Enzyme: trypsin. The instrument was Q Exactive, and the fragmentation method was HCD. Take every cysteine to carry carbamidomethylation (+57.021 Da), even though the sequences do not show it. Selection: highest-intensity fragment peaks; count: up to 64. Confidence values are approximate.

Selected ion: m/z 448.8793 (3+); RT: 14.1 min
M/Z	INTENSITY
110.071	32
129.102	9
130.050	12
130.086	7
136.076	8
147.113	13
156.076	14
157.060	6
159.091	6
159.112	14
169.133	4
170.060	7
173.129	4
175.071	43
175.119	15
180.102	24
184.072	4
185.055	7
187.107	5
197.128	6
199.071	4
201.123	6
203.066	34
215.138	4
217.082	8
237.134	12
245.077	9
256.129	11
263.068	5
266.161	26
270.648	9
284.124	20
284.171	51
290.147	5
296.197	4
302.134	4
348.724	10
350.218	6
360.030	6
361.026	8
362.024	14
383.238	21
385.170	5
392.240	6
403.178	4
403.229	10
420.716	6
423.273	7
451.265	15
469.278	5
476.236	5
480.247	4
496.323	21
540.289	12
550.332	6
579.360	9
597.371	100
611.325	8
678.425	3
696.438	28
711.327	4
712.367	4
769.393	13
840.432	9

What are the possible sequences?
LM[Oxidation]DEAGTAHLDR (confidence 99%)

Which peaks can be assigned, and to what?
y1 = 175.119, y2 = 290.147, y3 = 403.229, y4 = 540.289, y4²⁺ = 270.648, y5 = 611.325, y6 = 712.367, y7 = 769.393, y8 = 840.432, y8²⁺ = 420.716, y9-H2O²⁺ = 476.236, b2-CH4SO = 197.128, Imm-H = 110.071

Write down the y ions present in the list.
y1, y2, y3, y4, y5, y6, y7 and y8.

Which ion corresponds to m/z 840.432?
m/z 840.432, ion y8, the last 8 residues (AGTAHLDR), charge 1+.